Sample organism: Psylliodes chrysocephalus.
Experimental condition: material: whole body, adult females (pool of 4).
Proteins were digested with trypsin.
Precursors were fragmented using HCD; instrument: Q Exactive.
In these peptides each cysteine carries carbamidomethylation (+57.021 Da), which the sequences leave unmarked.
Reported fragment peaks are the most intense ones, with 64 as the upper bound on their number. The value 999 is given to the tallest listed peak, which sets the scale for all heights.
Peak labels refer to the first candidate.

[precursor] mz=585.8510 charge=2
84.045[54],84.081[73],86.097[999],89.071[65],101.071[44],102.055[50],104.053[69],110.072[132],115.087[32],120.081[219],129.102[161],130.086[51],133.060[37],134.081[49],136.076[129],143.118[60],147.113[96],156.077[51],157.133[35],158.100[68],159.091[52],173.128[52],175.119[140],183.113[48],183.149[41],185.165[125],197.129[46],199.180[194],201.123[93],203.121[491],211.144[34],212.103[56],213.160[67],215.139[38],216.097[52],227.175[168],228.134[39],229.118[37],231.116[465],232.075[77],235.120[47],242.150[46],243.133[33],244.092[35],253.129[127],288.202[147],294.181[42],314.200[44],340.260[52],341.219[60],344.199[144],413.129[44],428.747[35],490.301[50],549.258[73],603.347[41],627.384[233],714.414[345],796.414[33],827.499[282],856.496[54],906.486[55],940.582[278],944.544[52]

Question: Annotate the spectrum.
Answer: 175.119 (y1), 627.384 (y5), 714.414 (y6), 827.499 (y7), 940.582 (y8), 231.116 (b2), 344.199 (b3), 203.121 (a2), 173.128 (internal-IS-CO), 183.113 (internal-IS-H2O), 183.149 (internal-PI-CO), 185.165 (internal-VI-CO), 199.180 (internal-II-CO), 201.123 (internal-IS), 211.144 (internal-PI), 213.160 (internal-VI), 215.139 (internal-LE-CO), 227.175 (internal-II), 243.133 (internal-LE), 84.045 (immonium E-H2O), 86.097 (immonium L/I), 102.055 (immonium E), 104.053 (immonium M)

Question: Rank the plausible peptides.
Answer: MVIISPILER - 99%

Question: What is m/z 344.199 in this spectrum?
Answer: Peak m/z 344.199 -> b3: the first 3 residues (MVI), charge 1+.

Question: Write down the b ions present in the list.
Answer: b2 and b3.

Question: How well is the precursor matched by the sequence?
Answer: Expected m/z 585.8494; deviation +2.8 ppm.